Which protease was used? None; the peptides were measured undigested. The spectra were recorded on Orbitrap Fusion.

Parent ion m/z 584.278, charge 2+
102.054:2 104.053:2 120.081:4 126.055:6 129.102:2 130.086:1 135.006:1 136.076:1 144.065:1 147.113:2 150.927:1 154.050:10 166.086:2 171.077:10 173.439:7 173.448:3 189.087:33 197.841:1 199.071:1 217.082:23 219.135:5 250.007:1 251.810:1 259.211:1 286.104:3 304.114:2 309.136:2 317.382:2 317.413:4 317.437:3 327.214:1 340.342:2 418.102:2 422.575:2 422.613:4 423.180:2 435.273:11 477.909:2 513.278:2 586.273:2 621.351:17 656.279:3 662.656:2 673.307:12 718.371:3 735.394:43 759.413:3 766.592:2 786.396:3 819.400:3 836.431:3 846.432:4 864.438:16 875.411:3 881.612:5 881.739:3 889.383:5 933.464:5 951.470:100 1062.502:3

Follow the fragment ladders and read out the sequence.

A neutral mass of 1166.541 Da follows from the precursor at m/z 584.278 with charge 2+.

Take water plus a proton (19.018) as the start and read the y series from the C-terminus:
y1 166.086: +147.068 = F
y3 435.273: +269.187 = a mass that would fit L/I + R
y4 621.351: +186.078 = W
y5 735.394: +114.043 = N
y6 864.438: +129.044 = E
y7 951.470: +87.032 = S
Whole peptide (MH+) minus the last y ion: 216.08 = a mass that would fit C + L/I, or D + T, or E + S

Series: b; read from: N-terminus; start: a proton (1.007):
b2 217.082: +216.075 = a mass that would fit C + L/I, or D + T, or E + S
b3 304.114: +87.032 = S
b(n) 889.383: +585.269 = a gap of unknown composition
Last b ion to MH+ minus water: 260.16 = a mass that would fit F + L/I

From b 889.383, y 435.273 and the neutral mass: 156.10 = R
From b 889.383, y 166.086 and the neutral mass: 113.09 = L/I

From these steps alone: (216.075 Da)SENWRLF. Leu and Ile weigh the same, so both are written L.

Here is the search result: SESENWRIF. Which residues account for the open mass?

216.075 Da is SE, whose residues add up to 216.075.
Calculated mass 1166.536 Da; observed 1166.541 Da.

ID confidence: 0.99
What each peak is: 102.05: imm(E), 120.08: imm(F), 166.09: y_1, 189.09: a_2, 199.07: b_2-H2O, 217.08: b_2, 286.10: b_3-H2O, 304.11: b_3, 435.27: y_3, 586.27: int ENWR, 621.35: y_4, 718.37: y_5-NH3, 735.39: y_5, 846.43: y_6-H2O, 864.44: y_6, 889.38: b_7, 933.46: y_7-H2O, 951.47: y_7, 1062.50: y_8-H2O